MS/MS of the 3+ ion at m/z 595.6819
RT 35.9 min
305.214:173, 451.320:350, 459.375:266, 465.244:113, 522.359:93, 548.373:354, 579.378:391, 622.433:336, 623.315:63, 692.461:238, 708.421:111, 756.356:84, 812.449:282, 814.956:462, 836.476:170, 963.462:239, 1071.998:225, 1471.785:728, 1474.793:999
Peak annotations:
579.38: y3
451.32: y1
963.46: b6-NH3
692.46: y4
305.21: intact tag
465.24: b1
522.36: y2
623.32: b3
Best candidate: (tmtpro)-C(cam)SASNRIIGAK(tmtpro) - 99%
Modified residues: a TMTpro tag on the N-terminus, carbamidomethylation on C1 and a TMTpro tag on K11
Monoisotopic mass: 1784.0224 Da
Backbone bonds with an ion: 6 of 10
From protein: Small ribosomal subunit protein eS21 (RPS21, P63220)
Residues: 17-27
Species: Homo sapiens
Observed mass: 1784.024 Da

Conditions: The sample was prepared from Homo sapiens. Sample details: run type: fraction series; extract: whole proteome (no phospho-enrichment); tmt channels: vehicle (DMSO) or ALK inhibitor (AL1), monoculture or coculture with fibroblasts, 4 replicates each; fraction: 01. Proteins were proteolysed with trypsin. What were the spectra measured on? Q Exactive.